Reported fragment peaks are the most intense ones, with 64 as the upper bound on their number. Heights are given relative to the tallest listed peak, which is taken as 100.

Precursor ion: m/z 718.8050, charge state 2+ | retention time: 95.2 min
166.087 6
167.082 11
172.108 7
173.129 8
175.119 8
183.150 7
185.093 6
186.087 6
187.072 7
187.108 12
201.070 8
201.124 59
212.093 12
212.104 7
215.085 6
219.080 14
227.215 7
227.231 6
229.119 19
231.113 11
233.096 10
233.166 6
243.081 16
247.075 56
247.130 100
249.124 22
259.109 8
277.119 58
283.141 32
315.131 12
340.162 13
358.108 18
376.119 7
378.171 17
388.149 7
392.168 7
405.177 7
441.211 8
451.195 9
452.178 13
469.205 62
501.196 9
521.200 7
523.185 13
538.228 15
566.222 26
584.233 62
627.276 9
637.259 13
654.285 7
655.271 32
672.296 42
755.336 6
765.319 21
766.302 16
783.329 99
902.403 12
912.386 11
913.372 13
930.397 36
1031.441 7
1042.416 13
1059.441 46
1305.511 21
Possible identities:
- PGQGEDAQFEMDI: 0.99
PTMs: none
Precursor error: +2.0 ppm
Matched intensity: 76%
Cleavages seen: 10 of 12
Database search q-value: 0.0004
From protein: Eukaryotic translation initiation factor 4E-binding protein 2 (eif4ebp2, Q6NYL2)
Precursor neutral mass: 1435.595 Da
Order not fixed by the main ion series: P1-Q3
Interpreted peaks: 186.087 (int GQ); 187.072 (int GE); 219.080 (int MD-CO); 229.119 (y2-H2O); 247.075 (int MD); 247.130 (y2); 249.124 (int FE-CO); 259.109 (int FE-H2O); 277.119 (int FE); 283.141 (b3); 315.131 (int QGE); 340.162 (b4); 358.108 (int EMD-H2O); 376.119 (int EMD); 378.171 (y3); 405.177 (int QFE); 441.211 (a5); 451.195 (b5-H2O); 452.178 (b5-NH3); 469.205 (b5); 523.185 (int FEMD); 566.222 (b6-H2O); 584.233 (b6); 627.276 (a7); 637.259 (b7-H2O); 654.285 (y5); 655.271 (b7); 755.336 (a8); 765.319 (b8-H2O); 766.302 (b8-NH3); 783.329 (b8); 902.403 (a9); 912.386 (b9-H2O); 913.372 (b9-NH3); 930.397 (b9); 1031.441 (a10); 1042.416 (b10-NH3); 1059.441 (b10); 1305.511 (b12)

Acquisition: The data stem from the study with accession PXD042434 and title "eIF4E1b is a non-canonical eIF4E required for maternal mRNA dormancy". Organism: Danio rerio. Protein digestion was performed with trypsin. Which fragmentation method? HCD.